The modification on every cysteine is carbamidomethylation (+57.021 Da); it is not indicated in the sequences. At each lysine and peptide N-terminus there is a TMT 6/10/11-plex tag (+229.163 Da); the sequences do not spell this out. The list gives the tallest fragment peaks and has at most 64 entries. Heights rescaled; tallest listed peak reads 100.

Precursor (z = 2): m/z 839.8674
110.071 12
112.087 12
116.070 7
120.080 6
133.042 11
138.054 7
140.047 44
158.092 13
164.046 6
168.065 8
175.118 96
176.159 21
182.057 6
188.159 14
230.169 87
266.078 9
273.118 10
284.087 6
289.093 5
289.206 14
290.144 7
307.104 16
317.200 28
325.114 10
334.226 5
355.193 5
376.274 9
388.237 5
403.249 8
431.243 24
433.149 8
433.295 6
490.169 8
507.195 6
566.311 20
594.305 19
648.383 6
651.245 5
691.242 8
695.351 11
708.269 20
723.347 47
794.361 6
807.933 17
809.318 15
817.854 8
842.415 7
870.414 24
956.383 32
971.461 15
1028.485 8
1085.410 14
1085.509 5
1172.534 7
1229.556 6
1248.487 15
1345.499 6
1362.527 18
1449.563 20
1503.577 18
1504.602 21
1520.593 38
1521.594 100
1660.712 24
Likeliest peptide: SNYEFTGGSGCDR (prob. 0.99)
Modifications: only the fixed ones
Chemical formula: C66[13C]4H104N19[15N]O26S
Mass error: -3.2 ppm
Bond coverage: 12 of 12
Protein match: Uncharacterized protein (NEMVEDRAFT_v1g223449, A7T7M9)
Protein positions: 154-166
Neutral mass: 1677.720 Da
Assignments: immonium R-NH3 112.087 | immonium F 120.080 | immonium C(cam) 133.042 | y1-NH3 158.092 | y1 175.118 | tag ion 230.169 | y2-NH3 273.118 | a1 289.206 | y2 290.144 | b1 317.200 | a2 403.249 | b2 431.243 | y3-NH3 433.149 | y4-NH3 490.169 | y4 507.195 | a3 566.311 | b3 594.305 | y6 651.245 | y7-NH3 691.242 | a4 695.351 | y7 708.269 | b4 723.347 | y8 809.318 | a5 842.415 | b5 870.414 | y9 956.383 | b6 971.461 | b7 1028.485 | b8 1085.509 | b9 1172.534 | b10 1229.556 | y11 1248.487 | y12-NH3 1345.499 | y12 1362.527 | b12 1504.602

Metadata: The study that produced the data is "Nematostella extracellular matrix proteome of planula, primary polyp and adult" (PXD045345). The sample derives from Nematostella vectensis. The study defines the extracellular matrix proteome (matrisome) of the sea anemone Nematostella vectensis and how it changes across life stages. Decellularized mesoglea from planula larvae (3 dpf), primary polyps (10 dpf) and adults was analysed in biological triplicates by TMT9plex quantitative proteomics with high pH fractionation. The sample: material: decellularized mesoglea (extracellular matrix). For digestion, trypsin was used. The mass spectrometer used for acquisition was Q Exactive.